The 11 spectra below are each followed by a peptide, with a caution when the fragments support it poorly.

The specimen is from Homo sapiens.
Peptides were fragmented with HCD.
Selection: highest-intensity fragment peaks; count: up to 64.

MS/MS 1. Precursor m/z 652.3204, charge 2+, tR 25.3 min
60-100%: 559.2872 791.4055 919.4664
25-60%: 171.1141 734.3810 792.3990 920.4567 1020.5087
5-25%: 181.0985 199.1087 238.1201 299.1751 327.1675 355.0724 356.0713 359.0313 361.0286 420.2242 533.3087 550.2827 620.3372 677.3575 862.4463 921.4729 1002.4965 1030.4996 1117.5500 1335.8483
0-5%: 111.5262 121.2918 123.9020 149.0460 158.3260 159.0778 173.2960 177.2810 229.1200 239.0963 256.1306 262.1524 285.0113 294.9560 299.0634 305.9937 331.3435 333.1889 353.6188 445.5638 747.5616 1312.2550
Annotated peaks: 262.15 (y2); 333.19 (y3); 420.22 (y4); 533.31 (y5); 620.34 (y6); 677.36 (y7); 734.38 (y8); 791.41 (y9); 862.45 (y10); 919.47 (y11); 1020.51 (y12); 1117.55 (y13); 559.29 (y13^2+); 1002.50 (y12-H2O); 550.28 (y13-H2O^2+); 159.08 (a2); 256.13 (a3); 171.11 (PT-CO internal); 181.10 (PT-H2O internal); 199.11 (PT internal); 327.17 (PTGA internal)
Hits:
* GEPTGAGGGSLSASR, probability 99%

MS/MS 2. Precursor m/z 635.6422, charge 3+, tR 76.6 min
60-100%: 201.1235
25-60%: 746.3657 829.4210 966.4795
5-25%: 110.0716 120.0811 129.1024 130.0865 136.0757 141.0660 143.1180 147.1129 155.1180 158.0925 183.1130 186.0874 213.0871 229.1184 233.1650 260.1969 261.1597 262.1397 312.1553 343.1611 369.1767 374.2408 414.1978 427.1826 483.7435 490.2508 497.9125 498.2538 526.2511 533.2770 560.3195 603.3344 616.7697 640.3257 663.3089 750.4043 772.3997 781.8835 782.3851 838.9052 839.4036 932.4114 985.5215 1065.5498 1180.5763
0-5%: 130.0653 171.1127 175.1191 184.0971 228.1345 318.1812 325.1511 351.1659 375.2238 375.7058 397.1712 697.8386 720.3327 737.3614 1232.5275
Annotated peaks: 147.11 (y1); 260.20 (y2); 374.24 (y3); 560.32 (y4); 772.40 (y6); 829.42 (y7); 966.48 (y8); 483.74 (y8^2+); 1065.55 (y9); 533.28 (y9^2+); 1180.58 (y10); 640.33 (y11^2+); 697.84 (y12^2+); 746.37 (y13^2+); 781.88 (y14^2+); 838.91 (y15^2+); 229.12 (b2); 343.16 (b3); 414.20 (b4); 129.10 (y1-H2O); 130.09 (y1-NH3); 737.36 (y13-H2O^2+); 325.15 (b3-H2O); 397.17 (b4-NH3); 201.12 (a2); 158.09 (NA-CO internal); 186.09 (NA internal); 213.09 (PD internal); 228.13 (LN internal); 312.16 (PDV internal); 427.18 (PDVD internal); 526.25 (PDVDV internal); 663.31 (PDVDVH internal); 110.07 (immonium H); 782.39 (y14^2+ 13C); 839.40 (y15^2+ 13C)
Hits:
* N[Deamidated]LNAPDVDVHGPDWNLK, probability 85%
* NLN[Deamidated]APDVDVHGPDWNLK, probability 10%
Positional isomers that this scan does not fully resolve.

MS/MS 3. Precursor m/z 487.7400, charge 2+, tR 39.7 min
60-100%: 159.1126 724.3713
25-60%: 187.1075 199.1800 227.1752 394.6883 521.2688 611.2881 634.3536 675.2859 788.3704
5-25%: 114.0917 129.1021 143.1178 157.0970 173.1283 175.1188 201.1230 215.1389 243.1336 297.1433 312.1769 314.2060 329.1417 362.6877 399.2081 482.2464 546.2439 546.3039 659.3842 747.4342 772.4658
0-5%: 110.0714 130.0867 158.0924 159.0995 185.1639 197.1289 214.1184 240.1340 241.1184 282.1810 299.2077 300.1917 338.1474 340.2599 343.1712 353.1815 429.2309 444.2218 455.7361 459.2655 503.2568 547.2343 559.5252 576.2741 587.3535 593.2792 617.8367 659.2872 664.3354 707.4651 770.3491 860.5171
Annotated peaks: 175.12 (y1); 312.18 (y2); 399.21 (y3); 546.24 (y4); 675.29 (y5); 338.15 (y5^2+); 788.37 (y6); 394.69 (y6^2+); 444.22 (y7^2+); 187.11 (b2); 300.19 (b3); 429.23 (b4); 576.27 (b5); 158.09 (y1-NH3); 482.25 (y4-CH4SO); 611.29 (y5-CH4SO); 329.14 (y5-H2O^2+); 724.37 (y6-CH4SO); 362.69 (y6-CH4SO^2+); 282.18 (b3-H2O); 159.11 (a2); 455.74 (parent-CH4SO^2+); 215.14 (LE-CO internal); 243.13 (LE internal); 110.07 (immonium H)
Hits:
* SVLEM[Oxidation]SHR, probability 99%

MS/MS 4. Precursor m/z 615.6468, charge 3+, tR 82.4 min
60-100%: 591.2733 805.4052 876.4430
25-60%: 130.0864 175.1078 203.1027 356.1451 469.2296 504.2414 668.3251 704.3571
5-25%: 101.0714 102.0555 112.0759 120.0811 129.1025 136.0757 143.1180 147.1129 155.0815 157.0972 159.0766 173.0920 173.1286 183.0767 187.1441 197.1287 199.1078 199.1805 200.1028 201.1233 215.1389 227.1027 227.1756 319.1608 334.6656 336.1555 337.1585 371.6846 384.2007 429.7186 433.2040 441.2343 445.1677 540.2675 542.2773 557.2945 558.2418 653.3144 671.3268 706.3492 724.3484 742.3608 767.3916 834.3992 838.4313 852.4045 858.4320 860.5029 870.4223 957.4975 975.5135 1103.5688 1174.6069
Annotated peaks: 147.11 (y1); 319.16 (y3); 433.20 (y4); 504.24 (y5); 591.27 (y6); 704.36 (y7); 805.41 (y8); 876.44 (y9); 975.51 (y10); 1103.57 (y11); 1174.61 (y12); 203.10 (b2); 558.24 (b5); 671.33 (b6); 742.36 (b7); 870.42 (b8); 129.10 (y1-H2O); 130.09 (y1-NH3); 858.43 (y9-H2O); 429.72 (y9-H2O^2+); 957.50 (y10-H2O); 653.31 (b6-H2O); 724.35 (b7-H2O); 852.40 (b8-H2O); 175.11 (a2); 155.08 (AT-H2O internal); 159.08 (SA internal); 173.09 (AT internal); 173.13 (IS-CO internal); 187.14 (TI-CO internal); 197.13 (TI-H2O internal); 199.11 (TP internal); 200.10 (AQ internal); 201.12 (IS internal); 215.14 (TI internal); 227.10 (PE internal); 356.15 (PEE internal); 469.23 (PEEI internal); 540.27 (PEEIA internal); 668.33 (PEEIAQ internal); 101.07 (immonium Q); 102.06 (immonium E)
Hits:
* TTPEEIAQVATISANGDK, probability 99%

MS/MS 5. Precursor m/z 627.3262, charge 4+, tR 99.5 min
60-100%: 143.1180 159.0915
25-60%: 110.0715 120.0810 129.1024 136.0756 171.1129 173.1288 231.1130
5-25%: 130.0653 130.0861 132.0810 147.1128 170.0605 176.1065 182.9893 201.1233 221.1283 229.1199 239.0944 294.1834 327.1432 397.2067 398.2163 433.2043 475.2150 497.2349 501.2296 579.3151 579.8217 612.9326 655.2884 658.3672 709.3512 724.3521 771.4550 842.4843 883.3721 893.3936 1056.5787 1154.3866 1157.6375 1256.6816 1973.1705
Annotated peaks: 147.11 (y1); 294.18 (y2); 658.37 (y5); 771.46 (y6); 842.48 (y7); 1056.58 (y9); 1157.64 (y10); 579.32 (y10^2+); 1256.68 (y11); 171.11 (b2); 129.10 (y1-H2O); 130.09 (y1-NH3); 143.12 (a2); 173.13 (LS-CO internal); 201.12 (LS internal); 229.12 (ID internal); 110.07 (immonium H); 120.08 (immonium F); 136.08 (immonium Y); 159.09 (immonium W); 579.82 (y10^2+ 13C)
Hits:
* GLSIDKDGNYWVTDVALHQVFK via the M+1 peak, probability 90%

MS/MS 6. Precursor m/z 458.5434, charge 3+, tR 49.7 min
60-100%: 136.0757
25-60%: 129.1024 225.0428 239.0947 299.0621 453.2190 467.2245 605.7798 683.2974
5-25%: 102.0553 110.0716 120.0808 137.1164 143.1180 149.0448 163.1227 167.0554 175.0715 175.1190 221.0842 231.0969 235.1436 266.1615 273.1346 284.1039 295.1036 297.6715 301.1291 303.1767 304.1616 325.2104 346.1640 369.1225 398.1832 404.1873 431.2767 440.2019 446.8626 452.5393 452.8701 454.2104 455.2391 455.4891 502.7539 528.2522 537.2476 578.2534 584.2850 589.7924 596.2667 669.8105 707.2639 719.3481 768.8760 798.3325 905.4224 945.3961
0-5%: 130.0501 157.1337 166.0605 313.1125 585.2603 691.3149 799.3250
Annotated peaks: 175.12 (y1); 304.16 (y2); 467.22 (y3); 596.27 (y4); 683.30 (y5); 798.33 (y6); 945.40 (y7); 537.25 (y8^2+); 605.78 (y9^2+); 404.19 (y9^3+); 301.13 (b2); 691.31 (b5); 346.16 (b5^2+); 578.25 (y4-H2O); 273.13 (a2); 452.54 (parent-H2O^3+); 452.87 (parent-NH3^3+); 266.16 (HK internal); 528.25 (HKFD internal); 102.06 (immonium E); 110.07 (immonium H); 120.08 (immonium F); 136.08 (immonium Y)
Hits:
* YHKFDSEYER, probability 99%

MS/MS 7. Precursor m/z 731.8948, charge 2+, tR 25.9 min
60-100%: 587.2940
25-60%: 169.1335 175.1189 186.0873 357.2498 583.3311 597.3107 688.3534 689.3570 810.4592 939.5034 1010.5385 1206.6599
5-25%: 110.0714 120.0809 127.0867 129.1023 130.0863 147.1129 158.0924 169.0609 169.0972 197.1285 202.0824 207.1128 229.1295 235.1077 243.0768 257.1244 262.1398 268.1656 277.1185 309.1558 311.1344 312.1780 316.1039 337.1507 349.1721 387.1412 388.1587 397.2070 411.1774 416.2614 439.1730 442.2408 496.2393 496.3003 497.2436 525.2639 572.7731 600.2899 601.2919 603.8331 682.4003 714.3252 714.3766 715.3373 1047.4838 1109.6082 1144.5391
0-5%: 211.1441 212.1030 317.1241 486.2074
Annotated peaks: 175.12 (y1); 312.18 (y2); 496.30 (y4); 583.33 (y5); 682.40 (y6); 810.46 (y7); 939.50 (y8); 1010.54 (y9); 1109.61 (y10); 1206.66 (y11); 603.83 (y11^2+); 186.09 (b2); 257.12 (b3); 169.06 (b2-NH3); 337.15 (b4-NH3); 158.09 (a2); 229.13 (a3); 268.17 (APV internal); 397.21 (PVAE internal); 525.26 (PVAEQ internal); 110.07 (immonium H)
Hits:
* ANAPVAEQVSALHR, probability 99%

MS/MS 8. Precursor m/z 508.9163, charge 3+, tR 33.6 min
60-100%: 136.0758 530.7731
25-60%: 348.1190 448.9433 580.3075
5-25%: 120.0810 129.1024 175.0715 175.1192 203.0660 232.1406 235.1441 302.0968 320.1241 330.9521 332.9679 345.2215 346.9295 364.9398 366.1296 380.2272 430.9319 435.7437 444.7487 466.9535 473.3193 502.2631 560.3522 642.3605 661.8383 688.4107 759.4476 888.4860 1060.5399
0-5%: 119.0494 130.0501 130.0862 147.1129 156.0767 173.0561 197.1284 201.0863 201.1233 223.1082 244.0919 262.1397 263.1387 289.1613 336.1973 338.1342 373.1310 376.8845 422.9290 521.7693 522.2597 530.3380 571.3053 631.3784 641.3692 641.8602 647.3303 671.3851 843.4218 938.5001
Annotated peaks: 345.22 (y3); 473.32 (y4); 560.35 (y5); 688.41 (y6); 759.45 (y7); 380.23 (y7^2+); 888.49 (y8); 444.75 (y8^2+); 502.26 (y9^2+); 1060.54 (y10); 530.77 (y10^2+); 580.31 (y11^2+); 661.84 (y12^2+); 203.07 (b2); 366.13 (b3); 671.39 (y6-NH3); 336.20 (y6-NH3^2+); 435.74 (y8-H2O^2+); 521.77 (y10-H2O^2+); 522.26 (y10-NH3^2+); 571.31 (y11-H2O^2+); 348.12 (b3-H2O); 175.07 (a2); 338.13 (a3); 173.06 (GD internal); 201.09 (EA internal); 235.14 (YV-CO internal); 263.14 (YV internal); 302.10 (GDE internal); 136.08 (immonium Y)
Hits:
* DSYVGDEAQSKRGI, probability 99%

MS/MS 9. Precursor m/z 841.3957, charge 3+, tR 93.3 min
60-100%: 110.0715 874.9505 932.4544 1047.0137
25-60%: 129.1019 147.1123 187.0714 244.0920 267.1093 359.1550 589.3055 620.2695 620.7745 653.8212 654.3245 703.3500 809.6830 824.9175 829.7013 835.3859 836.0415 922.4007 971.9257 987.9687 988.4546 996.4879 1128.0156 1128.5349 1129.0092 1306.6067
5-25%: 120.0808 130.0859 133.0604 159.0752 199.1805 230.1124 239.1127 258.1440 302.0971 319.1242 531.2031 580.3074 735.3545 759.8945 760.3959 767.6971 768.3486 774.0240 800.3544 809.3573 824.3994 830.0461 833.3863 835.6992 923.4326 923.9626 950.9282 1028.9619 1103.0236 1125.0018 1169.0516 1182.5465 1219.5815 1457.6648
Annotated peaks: 147.11 (y1); 580.31 (y5); 589.31 (y11^2+); 653.82 (y12^2+); 703.35 (y13^2+); 759.89 (y14^2+); 874.95 (y16^2+); 932.45 (y17^2+); 996.49 (y18^2+); 1047.01 (y19^2+); 187.07 (b2); 302.10 (b3); 531.20 (b5); 971.93 (b18^2+); 129.10 (y1-H2O); 130.09 (y1-NH3); 258.14 (y2-NH3); 987.97 (y18-NH3^2+); 159.08 (a2); 835.39 (parent-H2O^3+); 230.11 (QT internal); 244.09 (DQ internal); 120.08 (immonium F); 654.32 (y12^2+ 13C); 760.40 (y14^2+ 13C)
Hits:
* GEDQTQDTELVETRPAGDGTFQK, probability 99%

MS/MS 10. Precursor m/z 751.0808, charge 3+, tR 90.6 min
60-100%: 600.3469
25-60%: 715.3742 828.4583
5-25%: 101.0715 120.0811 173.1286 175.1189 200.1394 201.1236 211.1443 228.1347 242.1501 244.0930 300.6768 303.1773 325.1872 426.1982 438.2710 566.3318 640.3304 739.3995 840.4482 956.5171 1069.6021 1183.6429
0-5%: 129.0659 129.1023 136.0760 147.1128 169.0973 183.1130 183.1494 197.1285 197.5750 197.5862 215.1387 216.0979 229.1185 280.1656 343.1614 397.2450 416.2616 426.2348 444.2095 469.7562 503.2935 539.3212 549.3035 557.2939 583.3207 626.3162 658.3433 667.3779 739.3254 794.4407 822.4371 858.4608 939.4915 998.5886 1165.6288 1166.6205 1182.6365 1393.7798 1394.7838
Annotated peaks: 175.12 (y1); 303.18 (y2); 416.26 (y3); 503.29 (y4); 600.35 (y5); 300.68 (y5^2+); 715.37 (y6); 828.46 (y7); 956.52 (y8); 1069.60 (y9); 1183.64 (y10); 1393.78 (y12); 201.12 (b2); 444.21 (b4); 858.46 (b8); 1182.64 (b11); 583.32 (y5-NH3); 939.49 (y8-NH3); 469.76 (y8-H2O^2+); 1166.62 (y10-NH3); 183.11 (b2-H2O); 426.20 (b4-H2O); 626.32 (b6-H2O); 739.40 (b7-H2O); 840.45 (b8-H2O); 173.13 (a2); 183.15 (PL-CO internal); 197.13 (LT-H2O internal); 200.14 (LN-CO internal); 211.14 (PL internal); 215.14 (LT internal); 216.10 (QS internal); 228.13 (LN internal); 229.12 (ID internal); 242.15 (LQ internal); 244.09 (N[Deamidated]Q internal); 325.19 (PLN internal); 343.16 (VN[Deamidated]Q internal); 426.23 (TPLN internal); 438.27 (PLNL internal); 566.33 (PLNLQ internal); 101.07 (immonium Q); 1394.78 (y12 13C)
Hits:
* TVN[Deamidated]QSLLTPLNLQIDPSIQR, probability 50%
* TVNQ[Deamidated]SLLTPLNLQIDPSIQR, probability 45%
Positional isomers that this scan does not fully resolve.

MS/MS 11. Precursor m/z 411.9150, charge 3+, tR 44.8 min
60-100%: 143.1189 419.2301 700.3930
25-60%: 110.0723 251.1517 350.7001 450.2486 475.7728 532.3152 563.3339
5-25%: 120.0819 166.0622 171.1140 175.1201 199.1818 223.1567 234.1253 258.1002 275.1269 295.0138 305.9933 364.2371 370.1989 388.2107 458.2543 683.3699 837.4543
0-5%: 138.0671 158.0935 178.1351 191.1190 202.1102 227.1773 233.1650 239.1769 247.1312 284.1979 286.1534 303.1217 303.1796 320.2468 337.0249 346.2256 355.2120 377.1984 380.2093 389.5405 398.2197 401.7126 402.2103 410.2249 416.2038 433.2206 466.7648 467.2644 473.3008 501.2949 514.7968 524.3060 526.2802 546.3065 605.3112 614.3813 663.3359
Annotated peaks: 175.12 (y1); 303.18 (y2); 450.25 (y3); 563.33 (y4); 700.39 (y5); 350.70 (y5^2+); 837.45 (y6); 419.23 (y6^2+); 475.77 (y7^2+); 532.32 (y8^2+); 355.21 (y8^3+); 171.11 (b2); 284.20 (b3); 158.09 (y1-NH3); 286.15 (y2-NH3); 433.22 (y3-NH3); 546.31 (y4-NH3); 683.37 (y5-NH3); 467.26 (y7-NH3^2+); 143.12 (a2); 199.18 (LI-CO internal); 223.16 (LH-CO internal); 227.18 (LI internal); 247.13 (HH-CO internal); 251.15 (LH internal); 275.13 (HH internal); 364.24 (ILH internal); 388.21 (LHH internal); 398.22 (HLF internal); 501.29 (ILHH internal); 526.28 (HLFQ internal); 110.07 (immonium H); 120.08 (immonium F)
Hits:
* GLILHHLFQR, probability 99%